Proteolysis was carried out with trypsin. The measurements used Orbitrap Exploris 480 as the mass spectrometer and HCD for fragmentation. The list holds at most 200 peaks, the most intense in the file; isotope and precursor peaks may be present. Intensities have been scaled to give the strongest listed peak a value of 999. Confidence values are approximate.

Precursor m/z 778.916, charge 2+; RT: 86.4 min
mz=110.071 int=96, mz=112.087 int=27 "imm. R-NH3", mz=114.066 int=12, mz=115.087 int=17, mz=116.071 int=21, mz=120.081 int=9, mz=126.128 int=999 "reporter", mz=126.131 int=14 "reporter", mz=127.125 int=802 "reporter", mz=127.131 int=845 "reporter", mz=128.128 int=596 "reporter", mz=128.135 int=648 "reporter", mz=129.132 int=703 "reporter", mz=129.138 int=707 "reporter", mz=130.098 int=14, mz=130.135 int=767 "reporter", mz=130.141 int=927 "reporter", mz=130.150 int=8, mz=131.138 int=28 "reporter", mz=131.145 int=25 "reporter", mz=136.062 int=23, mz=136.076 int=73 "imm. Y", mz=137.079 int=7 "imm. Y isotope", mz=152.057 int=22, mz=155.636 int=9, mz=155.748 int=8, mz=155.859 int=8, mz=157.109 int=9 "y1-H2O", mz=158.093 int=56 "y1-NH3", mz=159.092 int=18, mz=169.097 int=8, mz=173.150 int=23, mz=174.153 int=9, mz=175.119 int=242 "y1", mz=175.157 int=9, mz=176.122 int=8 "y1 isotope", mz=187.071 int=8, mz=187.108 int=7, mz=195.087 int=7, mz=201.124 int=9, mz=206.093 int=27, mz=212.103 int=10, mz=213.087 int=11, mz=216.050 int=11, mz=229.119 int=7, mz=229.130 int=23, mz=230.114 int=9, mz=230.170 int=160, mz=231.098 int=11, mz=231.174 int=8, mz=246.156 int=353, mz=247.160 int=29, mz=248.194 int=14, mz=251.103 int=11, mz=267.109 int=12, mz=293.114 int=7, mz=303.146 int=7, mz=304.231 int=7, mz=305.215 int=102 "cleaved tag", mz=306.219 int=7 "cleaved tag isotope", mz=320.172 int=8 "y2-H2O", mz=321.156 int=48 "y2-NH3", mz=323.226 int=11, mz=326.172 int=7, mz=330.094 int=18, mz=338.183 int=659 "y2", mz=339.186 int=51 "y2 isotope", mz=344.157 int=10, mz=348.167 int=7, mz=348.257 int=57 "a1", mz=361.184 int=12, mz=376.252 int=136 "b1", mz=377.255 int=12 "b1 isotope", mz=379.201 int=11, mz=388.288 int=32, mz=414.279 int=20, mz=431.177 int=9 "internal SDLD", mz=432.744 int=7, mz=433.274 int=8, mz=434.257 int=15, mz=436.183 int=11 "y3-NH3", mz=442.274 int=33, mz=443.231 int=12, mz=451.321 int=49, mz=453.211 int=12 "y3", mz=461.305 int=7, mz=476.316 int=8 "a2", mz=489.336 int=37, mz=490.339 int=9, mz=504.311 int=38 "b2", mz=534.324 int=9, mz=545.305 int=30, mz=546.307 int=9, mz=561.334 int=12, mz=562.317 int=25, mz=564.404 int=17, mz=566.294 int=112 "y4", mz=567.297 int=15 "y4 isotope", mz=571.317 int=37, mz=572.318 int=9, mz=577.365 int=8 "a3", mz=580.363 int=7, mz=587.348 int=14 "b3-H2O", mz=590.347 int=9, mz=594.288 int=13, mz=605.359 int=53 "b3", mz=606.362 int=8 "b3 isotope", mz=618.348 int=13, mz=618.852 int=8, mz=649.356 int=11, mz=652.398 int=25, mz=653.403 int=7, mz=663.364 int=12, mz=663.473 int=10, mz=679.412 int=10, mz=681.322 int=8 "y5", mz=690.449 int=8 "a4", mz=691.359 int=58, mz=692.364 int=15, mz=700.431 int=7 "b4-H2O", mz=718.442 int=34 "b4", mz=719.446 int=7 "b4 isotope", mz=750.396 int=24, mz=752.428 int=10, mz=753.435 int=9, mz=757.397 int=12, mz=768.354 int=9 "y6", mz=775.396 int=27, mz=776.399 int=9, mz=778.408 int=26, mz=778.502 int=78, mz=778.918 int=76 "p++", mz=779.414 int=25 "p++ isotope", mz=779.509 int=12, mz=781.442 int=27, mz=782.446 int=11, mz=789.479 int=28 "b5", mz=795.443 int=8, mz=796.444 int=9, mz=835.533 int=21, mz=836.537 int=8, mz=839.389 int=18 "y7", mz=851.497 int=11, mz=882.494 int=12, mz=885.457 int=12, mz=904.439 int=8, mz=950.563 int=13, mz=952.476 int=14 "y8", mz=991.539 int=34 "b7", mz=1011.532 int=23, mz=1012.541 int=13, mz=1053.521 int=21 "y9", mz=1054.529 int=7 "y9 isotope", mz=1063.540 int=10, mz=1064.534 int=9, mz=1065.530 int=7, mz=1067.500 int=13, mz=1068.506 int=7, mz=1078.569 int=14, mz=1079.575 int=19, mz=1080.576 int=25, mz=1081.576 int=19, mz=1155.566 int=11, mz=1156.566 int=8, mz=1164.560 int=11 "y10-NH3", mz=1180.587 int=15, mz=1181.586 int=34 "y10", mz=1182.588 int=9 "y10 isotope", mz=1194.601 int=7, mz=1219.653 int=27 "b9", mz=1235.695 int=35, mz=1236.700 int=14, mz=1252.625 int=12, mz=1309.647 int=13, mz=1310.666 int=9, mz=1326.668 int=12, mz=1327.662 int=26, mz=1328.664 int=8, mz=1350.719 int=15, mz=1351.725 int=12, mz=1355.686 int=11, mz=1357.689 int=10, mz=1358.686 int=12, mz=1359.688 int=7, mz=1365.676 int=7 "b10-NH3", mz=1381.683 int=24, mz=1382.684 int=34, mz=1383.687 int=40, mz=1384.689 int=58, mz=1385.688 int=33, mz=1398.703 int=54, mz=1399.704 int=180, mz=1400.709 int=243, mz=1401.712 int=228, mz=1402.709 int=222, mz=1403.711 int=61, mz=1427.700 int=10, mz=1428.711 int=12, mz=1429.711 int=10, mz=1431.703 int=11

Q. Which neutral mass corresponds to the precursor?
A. 1555.817 Da, i.e. (m/z − 1.00728) × 2.

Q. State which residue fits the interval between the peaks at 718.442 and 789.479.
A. Here the gap is 71.037, a match for alanine (A) with its residue mass of 71.037.

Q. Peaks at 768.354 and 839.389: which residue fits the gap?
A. The difference is 71.035, which corresponds to alanine (A), residue mass 71.037.

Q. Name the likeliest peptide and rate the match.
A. [TMTpro]-AQTLASDLDYR (0.99)

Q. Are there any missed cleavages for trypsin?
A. The peptide contains none.

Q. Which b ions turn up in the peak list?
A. b1, b2, b3, b4, b5, b7 and b9.